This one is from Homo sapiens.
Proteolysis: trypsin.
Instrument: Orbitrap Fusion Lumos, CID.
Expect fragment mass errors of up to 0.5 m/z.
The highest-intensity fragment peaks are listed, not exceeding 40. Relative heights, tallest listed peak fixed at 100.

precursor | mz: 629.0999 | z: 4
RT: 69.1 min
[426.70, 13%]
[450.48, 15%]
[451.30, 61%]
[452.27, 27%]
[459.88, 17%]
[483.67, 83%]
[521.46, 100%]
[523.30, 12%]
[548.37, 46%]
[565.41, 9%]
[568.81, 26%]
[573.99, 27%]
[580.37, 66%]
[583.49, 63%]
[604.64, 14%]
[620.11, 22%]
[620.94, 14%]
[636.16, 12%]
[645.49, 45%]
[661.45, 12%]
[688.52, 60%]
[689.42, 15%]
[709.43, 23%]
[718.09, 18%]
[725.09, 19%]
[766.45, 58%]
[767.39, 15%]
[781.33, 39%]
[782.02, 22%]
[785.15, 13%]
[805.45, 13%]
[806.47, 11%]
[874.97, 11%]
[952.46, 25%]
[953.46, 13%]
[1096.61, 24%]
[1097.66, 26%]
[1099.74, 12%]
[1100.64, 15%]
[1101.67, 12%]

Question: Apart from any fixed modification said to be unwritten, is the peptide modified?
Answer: Yes - a TMTpro tag on the N-terminus, a TMTpro tag on K1 and a TMTpro tag on K12.

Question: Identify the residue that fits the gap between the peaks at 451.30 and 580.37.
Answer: The gap equals 129.07 and corresponds to glutamate (E), which has a residue mass of 129.04.

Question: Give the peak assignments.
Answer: y1 +K(tmtpro) at 451.30, y2 +E at 580.37, y3 +W at 766.45, y4 +W at 952.46, y6++ +AL at 568.81, b2++ +(tmtpro)-K(tmtpro)D at 426.70, b7++ at 725.09, b7+++ at 483.67, b8++ +L at 781.33, b8+++ at 521.46, b9++ +W at 874.97, b9+++ at 583.49, b10+++ +W at 645.49, b11+++ +E at 688.52, a1 at 709.43, a4 at 1097.66, y3 M+1 at 767.39, y4 M+1 at 953.46

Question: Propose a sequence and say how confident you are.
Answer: (tmtpro)-K(tmtpro)DWSDHALWWEK(tmtpro) [0.99]

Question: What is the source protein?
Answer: Fermitin family homolog 2 (FERMT2, Q96AC1), residues 56 to 67.